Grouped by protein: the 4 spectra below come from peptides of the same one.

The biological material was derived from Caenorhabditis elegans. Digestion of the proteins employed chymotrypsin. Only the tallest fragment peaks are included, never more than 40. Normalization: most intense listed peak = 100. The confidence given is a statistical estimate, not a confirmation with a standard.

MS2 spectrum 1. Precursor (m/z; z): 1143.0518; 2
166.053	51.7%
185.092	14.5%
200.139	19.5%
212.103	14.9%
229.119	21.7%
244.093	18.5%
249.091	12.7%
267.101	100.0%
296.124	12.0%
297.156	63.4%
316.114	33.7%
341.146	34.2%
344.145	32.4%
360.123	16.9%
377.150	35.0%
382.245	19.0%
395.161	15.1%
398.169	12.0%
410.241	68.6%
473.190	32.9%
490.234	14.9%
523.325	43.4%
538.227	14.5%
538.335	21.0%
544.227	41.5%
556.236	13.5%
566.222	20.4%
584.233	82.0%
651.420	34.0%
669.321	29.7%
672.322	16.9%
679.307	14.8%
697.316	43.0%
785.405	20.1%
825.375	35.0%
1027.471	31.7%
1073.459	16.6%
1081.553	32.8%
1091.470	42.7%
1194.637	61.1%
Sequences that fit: {"DLDEAKPAQIIPDQGGEIQTM[Oxidation]": "99%"}
Fragment matches: 166.053 = y1, 200.139 = int. AK, 229.119 = b2, 244.093 = int. DQ, 249.091 = y2-H2O, 267.101 = y2, 297.156 = int. PAQ, 316.114 = int. DEA, 341.146 = int. PDQ, 344.145 = b3, 377.150 = y3-H2O, 395.161 = y3, 398.169 = int. PDQG, 410.241 = int. PAQI, 473.190 = b4, 490.234 = y4-H2O, 523.325 = int. PAQII, 544.227 = b5, 584.233 = int. PDQGGE, 672.322 = b6, 1027.471 = y10-CH4SO, 1073.459 = y10-H2O, 1081.553 = b10, 1091.470 = y10, 1194.637 = b11

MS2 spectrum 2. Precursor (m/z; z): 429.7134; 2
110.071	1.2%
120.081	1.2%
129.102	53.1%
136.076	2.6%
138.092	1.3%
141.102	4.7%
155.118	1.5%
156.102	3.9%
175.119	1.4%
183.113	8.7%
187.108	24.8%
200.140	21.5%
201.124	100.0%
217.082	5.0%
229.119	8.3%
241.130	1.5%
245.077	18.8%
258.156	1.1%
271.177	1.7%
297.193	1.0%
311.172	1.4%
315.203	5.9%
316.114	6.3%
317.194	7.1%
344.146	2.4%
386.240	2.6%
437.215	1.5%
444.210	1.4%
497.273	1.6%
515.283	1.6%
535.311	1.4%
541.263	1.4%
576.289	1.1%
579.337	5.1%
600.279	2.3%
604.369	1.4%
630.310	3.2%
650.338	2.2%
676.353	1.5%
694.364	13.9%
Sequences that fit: {"DLDEAKPA": "99%"}
Fragment matches: 187.108 = y2, 200.140 = int. AK, 201.124 = a2, 217.082 = int. DE-CO, 229.119 = b2, 245.077 = int. DE, 297.193 = y3-H2O, 315.203 = y3, 316.114 = int. DEA, 344.146 = b3, 386.240 = y4, 444.210 = int. DEAK, 497.273 = y5-H2O, 515.283 = y5, 630.310 = y6

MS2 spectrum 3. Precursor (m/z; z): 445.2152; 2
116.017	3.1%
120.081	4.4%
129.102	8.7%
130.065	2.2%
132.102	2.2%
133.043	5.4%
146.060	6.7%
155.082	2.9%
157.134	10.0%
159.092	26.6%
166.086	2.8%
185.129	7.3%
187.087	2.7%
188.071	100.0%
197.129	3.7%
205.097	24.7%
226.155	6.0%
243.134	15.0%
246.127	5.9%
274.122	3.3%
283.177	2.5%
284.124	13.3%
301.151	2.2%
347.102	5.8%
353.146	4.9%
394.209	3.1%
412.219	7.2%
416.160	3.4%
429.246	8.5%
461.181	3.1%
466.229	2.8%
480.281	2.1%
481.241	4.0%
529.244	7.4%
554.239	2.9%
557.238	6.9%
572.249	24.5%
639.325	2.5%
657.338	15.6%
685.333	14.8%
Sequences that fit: {"KPGEC[Carbamidomethyl]LW": "99%"}
Fragment matches: 133.043 = Imm-C(cam), 159.092 = Imm-W, 187.087 = y1-H2O, 205.097 = y1, 226.155 = b2, 283.177 = b3, 284.124 = int. PGE, 347.102 = int. GEC[Carbamidomethyl], 394.209 = b4-H2O, 412.219 = b4, 554.239 = b5-H2O, 557.238 = int. PGEC[Carbamidomethyl]L, 572.249 = b5, 657.338 = a6, 685.333 = b6

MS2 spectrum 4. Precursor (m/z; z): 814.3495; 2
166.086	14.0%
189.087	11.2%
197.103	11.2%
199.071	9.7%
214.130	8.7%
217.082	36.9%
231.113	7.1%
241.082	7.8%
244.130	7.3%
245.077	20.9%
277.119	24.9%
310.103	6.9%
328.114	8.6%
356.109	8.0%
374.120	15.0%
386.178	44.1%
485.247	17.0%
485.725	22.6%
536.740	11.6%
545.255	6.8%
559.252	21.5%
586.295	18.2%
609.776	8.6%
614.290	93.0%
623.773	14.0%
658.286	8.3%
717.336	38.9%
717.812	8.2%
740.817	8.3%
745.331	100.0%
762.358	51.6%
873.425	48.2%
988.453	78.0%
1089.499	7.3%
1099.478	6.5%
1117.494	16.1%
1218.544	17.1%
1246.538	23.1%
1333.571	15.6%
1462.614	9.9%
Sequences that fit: {"GRGDVEMKDEESEF": "99%"}
Fragment matches: 166.086 = y1, 189.087 = int. ES-CO, 197.103 = b2-NH3, 199.071 = int. ES-H2O, 214.130 = b2, 217.082 = int. ES, 244.130 = int. KD, 245.077 = int. DE, 277.119 = y2-H2O, 356.109 = int. DEE-H2O, 374.120 = int. DEE, 386.178 = b4, 485.247 = b5, 485.725 = b9-H2O²⁺, 559.252 = b10²⁺, 586.295 = a6, 614.290 = b6, 623.773 = b11²⁺, 658.286 = b12-H2O²⁺, 717.336 = a7, 745.331 = b7, 873.425 = b8, 988.453 = b9, 1089.499 = a10, 1099.478 = b10-H2O, 1117.494 = b10, 1218.544 = a11, 1246.538 = b11, 1333.571 = b12, 1462.614 = b13

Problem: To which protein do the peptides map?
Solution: WD_REPEATS_REGION domain-containing protein (pwp-1, Q9NAQ2).

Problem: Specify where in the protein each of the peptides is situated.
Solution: GRGDVEMKDEESEF (66-79), DLDEAKPA (275-282), DLDEAKPAQIIPDQGGEIQTM (275-295), KPGECLW (365-371).

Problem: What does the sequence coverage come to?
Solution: 9% of the protein: 42 of 467 residues.